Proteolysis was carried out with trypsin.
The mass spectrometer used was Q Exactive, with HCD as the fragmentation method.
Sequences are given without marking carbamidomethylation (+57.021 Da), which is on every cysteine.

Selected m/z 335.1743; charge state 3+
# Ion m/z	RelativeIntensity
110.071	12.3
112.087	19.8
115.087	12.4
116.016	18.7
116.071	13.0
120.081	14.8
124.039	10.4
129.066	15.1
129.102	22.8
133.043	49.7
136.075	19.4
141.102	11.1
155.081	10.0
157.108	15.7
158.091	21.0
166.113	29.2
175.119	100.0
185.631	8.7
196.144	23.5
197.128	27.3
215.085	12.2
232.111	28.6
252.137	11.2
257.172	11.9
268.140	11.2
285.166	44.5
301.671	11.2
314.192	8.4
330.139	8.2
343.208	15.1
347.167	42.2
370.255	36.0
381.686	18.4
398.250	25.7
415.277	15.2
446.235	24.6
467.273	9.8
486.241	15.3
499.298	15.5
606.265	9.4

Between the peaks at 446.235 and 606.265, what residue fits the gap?
The gap comes to 160.030. The residue that fits is cysteine (C) with carbamidomethylation, residue mass 160.031.

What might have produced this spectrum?
RQICVGDR
Confidence: 98%

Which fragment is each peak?
112.087 (imm R-NH3); 133.043 (imm C(cam)); 157.108 (y1-H2O); 158.091 (y1-NH3); 175.119 (y1); 257.172 (a2); 268.140 (b2-NH3); 285.166 (b2); 330.139 (y3-NH3); 347.167 (y3); 370.255 (a3); 398.250 (b3); 446.235 (y4); 606.265 (y5)

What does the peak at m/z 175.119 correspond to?
m/z 175.119 is due to y1, that is, the last residue (R), charge 1+.

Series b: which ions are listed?
b2 and b3.

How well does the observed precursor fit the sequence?
Calculated m/z: 335.1749; error: -1.8 ppm.